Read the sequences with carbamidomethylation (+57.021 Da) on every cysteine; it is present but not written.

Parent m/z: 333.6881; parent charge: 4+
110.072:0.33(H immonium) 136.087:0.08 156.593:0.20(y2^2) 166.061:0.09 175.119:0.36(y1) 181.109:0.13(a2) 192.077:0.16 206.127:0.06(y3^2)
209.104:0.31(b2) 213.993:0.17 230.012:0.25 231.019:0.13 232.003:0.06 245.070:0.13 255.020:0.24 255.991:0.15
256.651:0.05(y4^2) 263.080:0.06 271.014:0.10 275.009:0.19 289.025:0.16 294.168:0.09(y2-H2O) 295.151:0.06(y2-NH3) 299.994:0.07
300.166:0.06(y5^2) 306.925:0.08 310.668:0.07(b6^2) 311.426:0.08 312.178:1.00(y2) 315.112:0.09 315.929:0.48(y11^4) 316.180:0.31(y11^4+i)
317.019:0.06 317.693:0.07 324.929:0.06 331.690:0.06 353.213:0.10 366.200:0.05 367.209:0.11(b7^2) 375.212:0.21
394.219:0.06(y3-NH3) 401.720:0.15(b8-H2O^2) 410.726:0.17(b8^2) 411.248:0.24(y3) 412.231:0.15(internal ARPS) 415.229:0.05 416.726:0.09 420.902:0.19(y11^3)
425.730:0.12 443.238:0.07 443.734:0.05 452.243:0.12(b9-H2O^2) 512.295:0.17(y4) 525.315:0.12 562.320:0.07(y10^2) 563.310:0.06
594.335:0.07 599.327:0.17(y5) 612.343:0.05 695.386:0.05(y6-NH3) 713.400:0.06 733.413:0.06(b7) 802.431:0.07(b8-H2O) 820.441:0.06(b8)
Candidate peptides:
1. AHARPSLSTVHR, 0.99
Modifications: none; Formula: C56H94N22O16; Theoretical neutral mass: 1330.7218 Da; Organism: Homo sapiens; Measured neutral mass: 1330.723 Da

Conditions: Origin (species): Homo sapiens. Protease: trypsin. The fragments were produced by HCD.